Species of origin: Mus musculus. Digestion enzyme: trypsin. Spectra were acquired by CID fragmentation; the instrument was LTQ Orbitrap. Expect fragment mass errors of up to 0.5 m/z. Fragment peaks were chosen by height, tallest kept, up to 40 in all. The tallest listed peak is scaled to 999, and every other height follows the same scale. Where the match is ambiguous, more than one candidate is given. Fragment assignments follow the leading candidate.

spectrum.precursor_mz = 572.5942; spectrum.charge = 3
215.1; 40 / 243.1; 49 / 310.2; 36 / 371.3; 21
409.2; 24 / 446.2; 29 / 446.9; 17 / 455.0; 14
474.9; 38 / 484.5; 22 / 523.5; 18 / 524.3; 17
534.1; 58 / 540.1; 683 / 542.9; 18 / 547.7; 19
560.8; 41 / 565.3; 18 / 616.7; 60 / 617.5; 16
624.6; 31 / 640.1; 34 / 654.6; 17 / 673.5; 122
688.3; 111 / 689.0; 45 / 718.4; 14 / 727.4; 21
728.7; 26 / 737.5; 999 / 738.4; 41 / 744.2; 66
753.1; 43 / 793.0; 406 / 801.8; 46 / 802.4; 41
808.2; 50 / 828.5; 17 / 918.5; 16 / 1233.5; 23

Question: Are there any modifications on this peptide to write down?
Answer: The answer is yes: phosphorylation on T8 and phosphorylation on Y9.

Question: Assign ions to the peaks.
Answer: y2+ 310.2, y3+ 409.2, y5+ 565.3, y6+ 808.2, y10++ 616.7, y11++ 673.5, y12++ 737.5, y13++ 801.8, b2+ 243.1, b3+ 371.3, b4+ 484.5, b7+ 727.4, y8-H3PO4++ 474.9, y11-H3PO4++ 624.6, y12-H3PO4++ 688.3, y13-H3PO4++ 753.1, y13-H2O++ 793.0, a2+ 215.1, p-H3PO4+++ 540.1

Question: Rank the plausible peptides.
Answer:
#1 IEKIGEGT[+79.9663]Y[+79.9663]GVVYK - near certain, 99%

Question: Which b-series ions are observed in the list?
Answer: b2, b3, b4 and b7.

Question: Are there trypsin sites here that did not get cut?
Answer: 1 altogether: after K3.

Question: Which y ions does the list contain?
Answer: y2, y3, y5, y6, y10, y11, y12 and y13.

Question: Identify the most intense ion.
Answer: m/z 737.5 is labelled y12++, which refers to the last 12 residues (KIGEGTYGVVYK), charge 2+.